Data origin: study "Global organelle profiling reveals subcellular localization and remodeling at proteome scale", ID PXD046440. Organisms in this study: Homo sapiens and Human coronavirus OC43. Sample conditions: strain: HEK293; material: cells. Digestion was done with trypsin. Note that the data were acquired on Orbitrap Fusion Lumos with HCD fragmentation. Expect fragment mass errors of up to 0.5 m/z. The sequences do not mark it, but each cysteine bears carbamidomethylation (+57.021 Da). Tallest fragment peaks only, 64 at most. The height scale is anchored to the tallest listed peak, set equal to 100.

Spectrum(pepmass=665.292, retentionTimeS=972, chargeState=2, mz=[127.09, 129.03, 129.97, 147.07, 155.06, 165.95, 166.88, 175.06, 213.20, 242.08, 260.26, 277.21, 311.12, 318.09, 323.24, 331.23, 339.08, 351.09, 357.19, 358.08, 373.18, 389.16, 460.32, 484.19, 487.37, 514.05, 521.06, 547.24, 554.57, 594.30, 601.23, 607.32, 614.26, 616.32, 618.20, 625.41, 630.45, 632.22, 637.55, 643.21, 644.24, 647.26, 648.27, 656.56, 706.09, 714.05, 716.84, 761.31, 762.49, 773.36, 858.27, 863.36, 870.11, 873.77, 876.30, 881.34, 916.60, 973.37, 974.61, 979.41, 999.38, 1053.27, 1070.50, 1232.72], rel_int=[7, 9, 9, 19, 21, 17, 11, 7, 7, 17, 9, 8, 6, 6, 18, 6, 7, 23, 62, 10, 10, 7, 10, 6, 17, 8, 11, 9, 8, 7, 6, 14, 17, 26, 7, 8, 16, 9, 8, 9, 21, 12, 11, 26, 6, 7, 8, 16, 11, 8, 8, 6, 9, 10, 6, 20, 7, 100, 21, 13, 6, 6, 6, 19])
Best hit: PGSDPDEGDEALK
Probability correct: 99%
Theoretical neutral mass: 1328.5732 Da
Matched intensity: 45%
Measured neutral mass: 1328.569 Da
Residues whose order the peaks leave open: P1-G2, G8-D9
Peak annotations:
- y1, 147.07
- y2, 260.26
- y3, 331.23
- y4, 460.32
- y6, 632.22
- y7, 761.31
- y8, 876.30
- y9, 973.37
- y9^2+, 487.37
- b2, 155.06
- b3, 242.08
- b4, 357.19
- b10, 999.38
- y1-18, 129.03
- y6-18, 614.26
- y8-18, 858.27
- b4-18, 339.08
- a2, 127.09
- prec-18^2+, 656.56
- b4 isotope, 358.08